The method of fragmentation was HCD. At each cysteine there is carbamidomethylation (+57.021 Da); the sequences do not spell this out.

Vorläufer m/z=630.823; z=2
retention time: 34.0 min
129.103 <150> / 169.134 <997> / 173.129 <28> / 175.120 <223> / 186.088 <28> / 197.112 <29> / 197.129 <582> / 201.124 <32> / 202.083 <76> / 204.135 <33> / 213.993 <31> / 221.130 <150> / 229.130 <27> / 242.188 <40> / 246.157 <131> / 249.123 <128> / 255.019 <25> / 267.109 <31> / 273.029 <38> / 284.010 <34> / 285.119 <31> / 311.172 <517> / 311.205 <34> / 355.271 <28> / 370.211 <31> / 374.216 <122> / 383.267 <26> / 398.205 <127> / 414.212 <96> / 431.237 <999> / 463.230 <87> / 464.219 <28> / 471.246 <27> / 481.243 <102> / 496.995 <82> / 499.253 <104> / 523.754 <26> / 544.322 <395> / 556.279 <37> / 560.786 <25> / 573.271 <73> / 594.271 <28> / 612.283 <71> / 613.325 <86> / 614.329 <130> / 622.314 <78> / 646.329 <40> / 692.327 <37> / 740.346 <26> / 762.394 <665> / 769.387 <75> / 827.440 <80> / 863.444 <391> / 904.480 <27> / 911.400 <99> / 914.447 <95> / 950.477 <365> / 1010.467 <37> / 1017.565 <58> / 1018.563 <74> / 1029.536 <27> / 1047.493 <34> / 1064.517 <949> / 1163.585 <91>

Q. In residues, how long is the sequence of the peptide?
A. Number of residues: 12.

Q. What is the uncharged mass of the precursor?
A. 1259.631 Da, found by subtracting 1.00728 from the m/z and multiplying the difference by 2.

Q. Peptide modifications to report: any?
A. No.

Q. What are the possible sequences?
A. PVNSTMSIGQAR (prob. 99%)

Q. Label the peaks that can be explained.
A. a2 = 169.134 | int SI-CO = 173.129 | y1 = 175.120 | int GQ = 186.088 | b2 = 197.129 | int SI = 201.124 | int NS = 202.083 | y2-NH3 = 229.130 | y2 = 246.157 | b3 = 311.172 | a4 = 370.211 | y3 = 374.216 | b4 = 398.205 | y4-NH3 = 414.212 | y4 = 431.237 | b5-H2O = 481.243 | b5 = 499.253 | y10-H2O(2+) = 523.754 | y5 = 544.322 | b6-H2O = 612.283 | y6-NH3 = 614.329 | precursor-NH3(2+) = 622.314 | y7 = 762.394 | y8 = 863.444 | y9 = 950.477 | y10-NH3 = 1047.493 | y10 = 1064.517 | y11 = 1163.585